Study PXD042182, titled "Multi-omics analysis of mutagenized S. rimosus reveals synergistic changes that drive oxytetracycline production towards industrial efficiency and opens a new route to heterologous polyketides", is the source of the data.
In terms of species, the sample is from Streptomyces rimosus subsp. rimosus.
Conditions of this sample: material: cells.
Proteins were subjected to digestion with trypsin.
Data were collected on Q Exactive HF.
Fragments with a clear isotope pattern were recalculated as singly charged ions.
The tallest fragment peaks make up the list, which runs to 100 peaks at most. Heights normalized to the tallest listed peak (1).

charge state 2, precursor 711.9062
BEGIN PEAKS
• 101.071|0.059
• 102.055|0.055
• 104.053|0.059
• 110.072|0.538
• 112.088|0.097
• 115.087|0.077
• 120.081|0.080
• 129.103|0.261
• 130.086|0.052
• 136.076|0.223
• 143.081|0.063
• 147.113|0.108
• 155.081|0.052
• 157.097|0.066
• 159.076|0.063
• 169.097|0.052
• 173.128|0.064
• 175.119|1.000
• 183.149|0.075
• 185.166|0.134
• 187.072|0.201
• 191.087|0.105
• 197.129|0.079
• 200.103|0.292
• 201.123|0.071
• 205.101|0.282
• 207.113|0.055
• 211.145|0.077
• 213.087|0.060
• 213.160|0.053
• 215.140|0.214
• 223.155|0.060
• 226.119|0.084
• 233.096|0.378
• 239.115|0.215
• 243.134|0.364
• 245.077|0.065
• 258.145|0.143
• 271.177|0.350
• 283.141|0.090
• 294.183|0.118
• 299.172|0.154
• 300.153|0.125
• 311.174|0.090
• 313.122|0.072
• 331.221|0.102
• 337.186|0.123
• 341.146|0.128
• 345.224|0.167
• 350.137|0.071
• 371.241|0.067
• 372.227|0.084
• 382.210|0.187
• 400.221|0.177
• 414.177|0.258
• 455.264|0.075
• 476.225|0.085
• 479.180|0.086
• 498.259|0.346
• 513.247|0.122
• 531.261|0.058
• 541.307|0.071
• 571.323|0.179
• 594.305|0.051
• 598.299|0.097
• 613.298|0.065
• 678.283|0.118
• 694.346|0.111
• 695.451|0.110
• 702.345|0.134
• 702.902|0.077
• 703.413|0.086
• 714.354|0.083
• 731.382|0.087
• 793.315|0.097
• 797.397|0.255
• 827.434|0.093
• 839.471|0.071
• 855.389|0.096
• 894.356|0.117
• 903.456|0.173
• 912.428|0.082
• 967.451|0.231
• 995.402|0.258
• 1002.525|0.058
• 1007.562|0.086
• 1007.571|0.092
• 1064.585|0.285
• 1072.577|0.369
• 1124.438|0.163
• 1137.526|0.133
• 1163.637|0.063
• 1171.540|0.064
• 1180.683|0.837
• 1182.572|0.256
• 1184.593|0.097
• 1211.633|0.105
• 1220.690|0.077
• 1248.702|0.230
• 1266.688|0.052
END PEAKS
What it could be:
#1 IEVGPLSRPEAVR 90%
Modifications: none
Chemical formula: C62H107N19O19
Theoretical neutral mass: 1421.7991 Da
Error: -0.9 ppm
Matched intensity: 26%
Bond coverage: 5 of 12
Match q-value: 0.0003
Protein: ATPase family associated with various cellular activities (AAA) (SRIMR7_32705, A0ABY3ZAL5)
Residues: 315-327
Residues whose order the peaks leave open: I1-E2, G4-R8, P9-E10, A11-V12
Annotated peaks: Imm-E 102.055, Imm-R-17 112.088, y1 175.119, a2 215.140, b2 243.134, y3 345.224, y8-18(2+) 455.264, y10(2+) 541.307, y5 571.323, p-18(2+) 702.902, y9-17 1007.562, y10-17 1064.585, y11-17 1163.637, y11 1180.683, b12 1248.702